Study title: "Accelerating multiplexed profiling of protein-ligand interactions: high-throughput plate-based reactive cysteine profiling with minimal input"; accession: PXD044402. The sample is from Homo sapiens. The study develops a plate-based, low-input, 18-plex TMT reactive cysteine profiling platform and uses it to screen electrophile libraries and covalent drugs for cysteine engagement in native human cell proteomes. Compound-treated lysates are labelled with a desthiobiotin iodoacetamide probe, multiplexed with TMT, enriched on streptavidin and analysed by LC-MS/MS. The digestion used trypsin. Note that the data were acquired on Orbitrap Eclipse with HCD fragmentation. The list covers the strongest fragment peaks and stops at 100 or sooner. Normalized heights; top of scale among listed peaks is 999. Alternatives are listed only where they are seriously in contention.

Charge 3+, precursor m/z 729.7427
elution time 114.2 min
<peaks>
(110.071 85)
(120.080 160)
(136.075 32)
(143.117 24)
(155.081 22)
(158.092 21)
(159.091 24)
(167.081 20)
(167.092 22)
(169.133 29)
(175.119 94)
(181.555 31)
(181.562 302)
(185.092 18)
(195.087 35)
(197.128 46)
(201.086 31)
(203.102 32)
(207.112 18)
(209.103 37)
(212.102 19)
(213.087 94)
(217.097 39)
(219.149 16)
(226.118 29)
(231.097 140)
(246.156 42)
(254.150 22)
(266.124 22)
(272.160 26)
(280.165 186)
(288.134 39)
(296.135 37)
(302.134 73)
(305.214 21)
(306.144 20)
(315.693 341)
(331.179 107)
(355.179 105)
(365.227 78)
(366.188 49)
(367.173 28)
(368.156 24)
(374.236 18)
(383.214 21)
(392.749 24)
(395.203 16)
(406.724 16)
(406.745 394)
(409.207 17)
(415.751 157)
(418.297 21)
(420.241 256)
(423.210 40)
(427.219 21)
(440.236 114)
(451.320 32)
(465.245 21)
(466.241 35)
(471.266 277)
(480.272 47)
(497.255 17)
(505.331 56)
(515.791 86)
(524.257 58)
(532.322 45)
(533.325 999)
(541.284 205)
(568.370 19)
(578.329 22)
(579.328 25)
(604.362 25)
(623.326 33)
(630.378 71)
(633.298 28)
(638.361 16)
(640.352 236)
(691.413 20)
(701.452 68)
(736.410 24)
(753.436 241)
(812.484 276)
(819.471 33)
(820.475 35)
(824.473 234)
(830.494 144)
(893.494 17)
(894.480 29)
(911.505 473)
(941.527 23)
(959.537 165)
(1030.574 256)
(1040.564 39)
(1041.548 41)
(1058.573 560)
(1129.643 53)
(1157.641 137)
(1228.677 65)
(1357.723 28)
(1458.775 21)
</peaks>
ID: (+304.21)-DLPVTEAVFSALVTGHAR (confidence 99%)
Molecular formula: C92[13C]7H160N24[15N]2O29 | Theoretical neutral mass: 2186.2020 Da | Precursor mass error: +1.9 ppm | Bond coverage: 17 of 17 | Protein's organism: Homo sapiens | Observed mass: 2186.206 Da | Residues the ladder does not order: none
Marked peaks:
533.325 → b2
1058.573 → y10
911.505 → y9
812.484 → b5-18
420.241 → b1
1030.574 → b7
753.436 → y7
640.352 → y6
824.473 → y8
541.284 → y5
959.537 → b6
120.080 → immonium F
830.494 → b5
231.097 → internal-TE
1157.641 → y11
440.236 → y4
175.119 → y1
213.087 → internal-TE-18
110.071 → immonium H
302.134 → internal-TEA
630.378 → b3
1228.677 → y12
524.257 → y5-17
505.331 → a2
1129.643 → b8
366.188 → y3-17
197.128 → internal-PV
246.156 → y2
1041.548 → y10-17
423.210 → y4-17
1040.564 → y10-18
288.134 → internal-FSA-18
209.103 → internal-HA
296.135 → internal-TGH
195.087 → internal-GH
623.326 → y6-17
203.102 → internal-TE-28
201.086 → internal-EA
169.133 → internal-PV-28
894.480 → y9-17
367.173 → internal-TGHA
1357.723 → y13
272.160 → internal-SAL
579.328 → y11^2+
736.410 → y7-17
941.527 → b6-18
266.124 → internal-GHA
254.150 → internal-SAL-18
167.092 → internal-GH-28
305.214 → cleaved tag
158.092 → y1-17
1458.775 → y14
383.214 → y3
427.219 → internal-PVTE
306.144 → internal-FSA
893.494 → y9-18
395.203 → internal-VTGH